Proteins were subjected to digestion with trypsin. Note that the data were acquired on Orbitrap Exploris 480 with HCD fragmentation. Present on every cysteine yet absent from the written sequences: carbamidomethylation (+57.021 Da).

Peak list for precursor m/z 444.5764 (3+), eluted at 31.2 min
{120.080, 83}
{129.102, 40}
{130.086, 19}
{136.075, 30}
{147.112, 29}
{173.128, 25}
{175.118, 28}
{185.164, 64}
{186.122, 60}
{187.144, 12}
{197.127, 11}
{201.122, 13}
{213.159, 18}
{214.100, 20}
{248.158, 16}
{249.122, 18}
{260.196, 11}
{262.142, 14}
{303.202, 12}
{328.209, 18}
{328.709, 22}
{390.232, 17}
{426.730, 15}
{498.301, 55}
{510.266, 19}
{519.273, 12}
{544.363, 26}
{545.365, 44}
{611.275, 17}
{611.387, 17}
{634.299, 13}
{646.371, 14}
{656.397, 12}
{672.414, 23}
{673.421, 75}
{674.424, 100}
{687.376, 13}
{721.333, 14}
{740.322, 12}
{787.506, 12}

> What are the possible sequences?
LRLDLSDEAATK (99%)

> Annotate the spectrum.
| m/z | ion |
|---|---|
| 129.102 | y_1-H2O |
| 130.086 | y_1-NH3 |
| 147.112 | y_1 |
| 248.158 | y_2 |
| 390.232 | y_4 |
| 498.301 | b_4 |
| 519.273 | y_5 |
| 611.387 | b_5 |
| 634.299 | y_6 |
| 721.333 | y_7 |

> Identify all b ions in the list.
b4 and b5.